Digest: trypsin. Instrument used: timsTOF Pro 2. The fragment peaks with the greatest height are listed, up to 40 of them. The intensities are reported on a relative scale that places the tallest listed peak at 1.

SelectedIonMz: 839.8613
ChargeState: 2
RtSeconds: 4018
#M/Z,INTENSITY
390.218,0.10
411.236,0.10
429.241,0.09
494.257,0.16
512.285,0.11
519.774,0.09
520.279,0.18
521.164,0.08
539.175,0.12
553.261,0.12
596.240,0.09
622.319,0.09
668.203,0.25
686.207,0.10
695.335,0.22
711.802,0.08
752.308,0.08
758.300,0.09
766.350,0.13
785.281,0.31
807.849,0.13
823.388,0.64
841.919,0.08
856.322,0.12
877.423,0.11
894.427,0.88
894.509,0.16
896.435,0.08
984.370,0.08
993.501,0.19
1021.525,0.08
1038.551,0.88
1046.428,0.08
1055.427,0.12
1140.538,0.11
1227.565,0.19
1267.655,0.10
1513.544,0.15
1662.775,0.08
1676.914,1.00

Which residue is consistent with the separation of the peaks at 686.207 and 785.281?
Spacing 99.074 -> valine (V), residue mass 99.068.

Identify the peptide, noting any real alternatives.
[+42.0106]-M[+15.9949]DFSM[+15.9949]VAGAAAYNEK
Conf.: near certain

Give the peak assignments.
894.427 is y9; 823.388 is y8; 785.281 is b6; 668.203 is b5-H2O; 695.335 is y6; 1227.565 is y12; 993.501 is y10; 539.175 is b4; 856.322 is b7; 1055.427 is b10; 553.261 is y4; 1140.538 is y11; 686.207 is b5; 521.164 is b4-H2O; 984.370 is b9

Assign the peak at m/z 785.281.
m/z 785.281 represents b6, namely the first 6 residues (MDFSMV), charge 1+.

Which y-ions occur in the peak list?
y4, y6, y8, y9, y10, y11 and y12.